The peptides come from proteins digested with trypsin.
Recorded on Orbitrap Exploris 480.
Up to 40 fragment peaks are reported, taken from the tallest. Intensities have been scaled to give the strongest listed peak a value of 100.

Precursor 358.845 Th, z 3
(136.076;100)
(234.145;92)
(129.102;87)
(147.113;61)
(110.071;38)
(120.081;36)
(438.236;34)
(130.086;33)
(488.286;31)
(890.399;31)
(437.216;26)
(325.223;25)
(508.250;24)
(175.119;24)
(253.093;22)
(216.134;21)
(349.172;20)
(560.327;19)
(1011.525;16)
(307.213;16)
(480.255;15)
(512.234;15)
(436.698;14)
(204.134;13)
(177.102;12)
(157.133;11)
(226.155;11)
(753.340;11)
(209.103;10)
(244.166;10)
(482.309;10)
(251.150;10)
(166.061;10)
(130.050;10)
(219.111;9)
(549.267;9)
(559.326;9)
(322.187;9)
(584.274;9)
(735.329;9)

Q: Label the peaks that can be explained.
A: 147.113: y1 +K, 234.145: y2 +S, 438.236: y4 +GF, 753.340: y7 +DAE, 890.399: y8 +H, 322.187: b3 +AIH, 437.216: b4 +D, 219.111: b4 2+, 508.250: b5 +A, 129.102: y1-H2O, 130.086: y1-NH3, 216.134: y2-H2O, 549.267: y5-H2O, 735.329: y7-H2O, 436.698: y8-H2O 2+, 157.133: a2, 480.255: a5, 251.150: internal-IH, 253.093: internal-HD, 110.071: imm(H), 120.081: imm(F)

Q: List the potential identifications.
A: AIHDAEGFSK
Probability correct: 0.99

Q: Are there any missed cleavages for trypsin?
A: No missed cleavages.